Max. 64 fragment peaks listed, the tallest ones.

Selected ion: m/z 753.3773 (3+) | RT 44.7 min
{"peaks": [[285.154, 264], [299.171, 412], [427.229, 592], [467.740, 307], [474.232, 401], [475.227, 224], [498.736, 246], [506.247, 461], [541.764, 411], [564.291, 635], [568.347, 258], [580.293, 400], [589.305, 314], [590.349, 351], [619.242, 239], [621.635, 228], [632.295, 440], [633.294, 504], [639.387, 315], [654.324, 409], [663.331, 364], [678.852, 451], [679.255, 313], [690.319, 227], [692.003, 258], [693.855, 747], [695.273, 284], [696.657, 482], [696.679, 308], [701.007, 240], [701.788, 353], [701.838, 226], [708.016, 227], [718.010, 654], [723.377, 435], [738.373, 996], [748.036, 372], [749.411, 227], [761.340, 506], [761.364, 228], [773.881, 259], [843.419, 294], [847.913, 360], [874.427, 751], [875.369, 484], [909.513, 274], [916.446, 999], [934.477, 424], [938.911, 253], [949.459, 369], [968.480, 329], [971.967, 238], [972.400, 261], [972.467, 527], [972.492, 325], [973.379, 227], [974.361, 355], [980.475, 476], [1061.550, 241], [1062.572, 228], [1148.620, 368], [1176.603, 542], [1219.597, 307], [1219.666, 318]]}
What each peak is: {"b2": 299.171, "b3": 427.229, "b7²⁺": 467.740, "y9²⁺": 506.247, "y10²⁺": 541.764, "b4": 564.291, "b9-NH3²⁺": 580.293, "y6": 632.295, "y12-NH3²⁺": 654.324, "y18³⁺": 696.679, "y7": 761.340, "y15²⁺": 847.913, "y8": 874.427, "y16²⁺": 916.446, "b7": 934.477, "y17-NH3²⁺": 971.967, "y17-NH3²⁺ 13C": 972.467, "y17²⁺": 980.475, "b9": 1176.603}
ID: (+57.02)-LQQHIQELEAHLEAEEGAR, 0.70; alternatively none of these, 0.30
Measured neutral mass: 2257.110 Da

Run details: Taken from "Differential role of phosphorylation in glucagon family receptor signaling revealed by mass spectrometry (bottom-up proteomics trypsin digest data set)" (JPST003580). organism=Homo sapiens. Conditions of this sample: strain: FreeStyle 293-F; material: cells; treatment: vehicle (DMSO); time: 10 min. Proteolysis: trypsin.